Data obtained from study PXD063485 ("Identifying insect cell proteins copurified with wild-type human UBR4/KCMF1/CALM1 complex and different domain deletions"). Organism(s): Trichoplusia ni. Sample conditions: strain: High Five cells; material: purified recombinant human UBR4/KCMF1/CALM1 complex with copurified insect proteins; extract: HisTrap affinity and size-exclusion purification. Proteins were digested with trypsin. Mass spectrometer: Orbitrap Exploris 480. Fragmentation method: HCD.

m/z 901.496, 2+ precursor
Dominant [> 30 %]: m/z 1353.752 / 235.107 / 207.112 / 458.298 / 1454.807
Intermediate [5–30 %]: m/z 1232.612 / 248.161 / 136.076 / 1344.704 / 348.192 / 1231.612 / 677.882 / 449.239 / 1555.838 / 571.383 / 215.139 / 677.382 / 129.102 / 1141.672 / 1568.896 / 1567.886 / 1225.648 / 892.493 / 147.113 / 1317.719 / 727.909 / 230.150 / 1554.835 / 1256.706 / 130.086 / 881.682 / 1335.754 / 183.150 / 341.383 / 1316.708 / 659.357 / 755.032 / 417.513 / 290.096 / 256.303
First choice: AYLTPDLWRDIPLTK
Estimated probability: 99%
PTMs: none
Chemical formula: C85H132N20O23
Share of listed intensity explained: 89%
Bond coverage: 9 of 14
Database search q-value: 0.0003
Specificity: one end was not made by the enzyme
Stretches of unproven order: A1-Y2, L7-D10, P12-L13
Peak labels:
mz,ion
147.113,y1
248.161,y2
458.298,y4
571.383,y5
1141.672,y9
1256.706,y10
1353.752,y11
677.382,y11^2+
1454.807,y12
727.909,y12^2+
1567.886,y13
235.107,b2
348.192,b3
449.239,b4
1231.612,b10
1344.704,b11
1554.835,b13
129.102,y1-18
130.086,y1-17
230.150,y2-18
1335.754,y11-18
207.112,a2
1316.708,a11
892.493,p-18^2+
215.139,internal-LT
136.076,Imm-Y
677.882,y11^2+ iso1
1232.612,b10 iso1
1317.719,a11 iso1
1568.896,y13 iso1